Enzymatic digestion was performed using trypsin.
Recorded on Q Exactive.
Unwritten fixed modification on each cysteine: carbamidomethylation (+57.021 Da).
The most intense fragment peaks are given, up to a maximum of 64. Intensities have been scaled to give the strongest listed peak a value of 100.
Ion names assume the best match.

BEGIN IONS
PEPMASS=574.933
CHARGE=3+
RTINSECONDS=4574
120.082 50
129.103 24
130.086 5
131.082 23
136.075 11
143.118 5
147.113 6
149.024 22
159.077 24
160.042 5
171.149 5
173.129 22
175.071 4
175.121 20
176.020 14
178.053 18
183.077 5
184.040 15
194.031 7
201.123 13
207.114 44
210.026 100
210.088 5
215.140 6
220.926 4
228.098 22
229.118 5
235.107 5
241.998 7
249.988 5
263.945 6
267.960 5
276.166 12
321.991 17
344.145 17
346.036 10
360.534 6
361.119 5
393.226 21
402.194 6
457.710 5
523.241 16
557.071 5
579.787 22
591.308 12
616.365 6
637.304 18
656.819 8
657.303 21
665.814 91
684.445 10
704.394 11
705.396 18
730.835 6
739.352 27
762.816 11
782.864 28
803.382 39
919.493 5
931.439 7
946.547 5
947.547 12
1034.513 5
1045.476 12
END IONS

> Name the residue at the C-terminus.
That is arginine (R).

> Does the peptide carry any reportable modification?
No, nothing to report.

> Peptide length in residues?
It has 16 residues.

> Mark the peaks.
y1 +R at 175.121, y3 +AF at 393.226, y7 at 803.382, y7++ at 402.194, y8 +Q at 931.439, y9 +N at 1045.476, y9++ at 523.241, y10++ +L at 579.787, y11++ +D at 637.304, y12++ +G at 665.814, y13++ +F at 739.352, y14++ +S at 782.864, b2 +AS at 159.077, y8-NH3++ at 457.710, y12-NH3++ at 657.303, y13-NH3++ at 730.835, b3-H2O at 228.098, a2 at 131.082, int. SS at 175.071, int. DL-CO at 201.123, int. SF-CO at 207.114, int. DL at 229.118, int. SF at 235.107, immonium F at 120.082

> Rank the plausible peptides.
ASSFGDLNQHGTDAFR (confidence 0.99)

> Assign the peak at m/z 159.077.
m/z: 159.077 | Ion: b2 | Description: the first 2 residues (AS), charge 1+

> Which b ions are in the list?
b2.

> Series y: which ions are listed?
y1, y3, y7, y8, y9, y10, y11, y12, y13 and y14.

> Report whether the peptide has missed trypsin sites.
No missed cleavages.